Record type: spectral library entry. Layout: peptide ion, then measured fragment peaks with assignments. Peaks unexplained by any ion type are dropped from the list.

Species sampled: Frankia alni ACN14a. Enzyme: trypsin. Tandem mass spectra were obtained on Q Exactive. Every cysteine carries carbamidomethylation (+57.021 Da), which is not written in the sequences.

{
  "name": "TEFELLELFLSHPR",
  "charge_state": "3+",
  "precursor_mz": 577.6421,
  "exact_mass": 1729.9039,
  "peakList": [[203.10, 999, "a(2)"], [231.10, 644, "b(2)"], [756.42, 641, "y(6)"], [120.08, 619, "imm F"], [277.12, 583, "int(EF)"], [496.26, 494, "y(4)"], [609.35, 491, "y(5)"], [998.54, 482, "y(8)"], [869.50, 472, "y(7)"], [272.17, 369, "y(2)"], [390.20, 278, "int(FEL)"], [243.13, 271, "int(EL)"], [249.12, 251, "int(EF-CO)"], [1111.63, 221, "y(9)"], [409.23, 180, "y(3)"], [215.14, 179, "int(EL-CO)"], [356.22, 173, "int(ELL)"], [199.18, 132, "int(LL-CO)"], [175.12, 130, "y(1)"], [227.18, 113, "int(LL)"], [1224.71, 103, "y(10)"], [556.32, 90, "y(9)^2"], [201.12, 85, "int(LS)"], [378.17, 69, "b(3)"], [503.29, 67, "int(FELL)"], [435.25, 67, "y(7)^2"], [233.17, 61, "int(LF-CO)"], [485.26, 56, "int(ELLE)"], [980.53, 54, "y(8)-H2O"], [255.14, 51, "y(2)-NH3"], [261.16, 50, "int(LF)"], [378.71, 47, "y(6)^2"], [499.77, 47, "y(8)^2"]]
}
Probability correct: 0.99

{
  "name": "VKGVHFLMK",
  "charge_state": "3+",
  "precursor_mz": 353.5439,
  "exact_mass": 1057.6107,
  "peakList": [[129.10, 999, "y(1)-H2O"], [84.08, 447, "imm K-NH3"], [147.11, 286, "y(1)"], [86.10, 216, "imm L/I"], [130.09, 205, "y(1)-NH3"], [120.08, 157, "imm F"], [338.19, 143, "y(5)^2"], [278.15, 135, "y(2)"], [110.07, 129, "imm H"], [538.31, 102, "y(4)"], [104.05, 102, "imm M"], [294.16, 84, "int(GVH)"], [480.28, 77, "y(8)^2"], [675.37, 72, "y(5)"], [416.23, 66, "y(7)^2"], [441.22, 61, "int(GVHF)"], [261.16, 59, "b(5)^2"], [391.24, 59, "y(3)"], [831.45, 56, "y(7)"], [422.25, 55, "int(KGVH)"], [471.77, 42, "y(8)-NH3^2"], [285.13, 42, "int(HF)"], [521.32, 40, "b(5)"], [398.22, 40, "int(HFL)"], [334.70, 29, "b(6)^2"]]
}
Probability correct: 0.99

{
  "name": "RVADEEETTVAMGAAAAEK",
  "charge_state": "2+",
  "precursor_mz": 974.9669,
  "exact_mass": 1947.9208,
  "peakList": [[442.24, 999, "b(4)"], [617.33, 964, "y(7)"], [1201.57, 951, "b(11)"], [966.46, 831, "precursor-NH3^2"], [347.19, 765, "y(3)"], [601.29, 720, "b(11)^2"], [556.77, 670, "b(10)-H2O^2"], [1130.54, 651, "b(10)"], [695.32, 642, "b(13)^2"], [418.23, 627, "y(4)"], [819.41, 627, "y(9)"], [276.16, 540, "y(2)"], [258.15, 506, "y(2)-H2O"], [489.27, 492, "y(5)"], [1332.60, 458, "b(12)"], [147.11, 451, "y(1)"], [730.83, 368, "b(14)^2"], [748.35, 328, "y(8)"], [1389.61, 328, "b(13)"], [965.94, 314, "precursor-H2O^2"], [829.36, 266, "b(7)"], [557.26, 258, "b(10)-NH3^2"], [260.11, 157, "int(AMG)"], [930.40, 155, "b(8)"], [766.34, 148, "b(15)^2"]]
}
Probability correct: 0.99

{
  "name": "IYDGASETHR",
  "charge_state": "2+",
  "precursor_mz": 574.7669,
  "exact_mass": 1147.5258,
  "peakList": [[86.10, 999, "imm L/I"], [872.39, 745, "y(8)"], [249.16, 619, "a(2)"], [136.08, 572, "imm Y"], [757.36, 398, "y(7)"], [1035.46, 252, "y(9)"], [629.30, 189, "y(5)"], [175.12, 161, "y(1)"], [518.23, 110, "y(9)^2"], [277.16, 97, "b(2)"], [413.22, 83, "y(3)"], [700.34, 82, "y(6)"], [436.70, 62, "y(8)^2"], [542.27, 52, "y(4)"], [379.18, 50, "y(7)^2"], [855.36, 50, "y(8)-NH3"], [854.37, 48, "y(8)-H2O"], [312.18, 46, "y(2)"], [336.12, 41, "int(YDG)"], [279.10, 38, "int(YD)"], [1017.44, 35, "y(9)-H2O"]]
}
Probability correct: 0.90

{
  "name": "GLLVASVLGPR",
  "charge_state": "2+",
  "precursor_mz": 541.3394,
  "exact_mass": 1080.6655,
  "peakList": [[86.10, 999, "imm L/I"], [699.42, 718, "y(7)"], [798.48, 390, "y(8)"], [284.20, 383, "b(3)"], [171.11, 305, "b(2)"], [628.38, 272, "y(6)"], [143.12, 255, "a(2)"], [329.19, 191, "y(3)"], [185.16, 187, "int(LV-CO)"], [175.12, 126, "y(1)"], [442.28, 109, "y(4)"], [213.16, 97, "int(LV)"], [911.57, 80, "y(9)"], [312.17, 67, "y(3)-NH3"], [255.14, 63, "y(2)-NH3"], [272.17, 59, "y(2)"]]
}
Probability correct: 0.99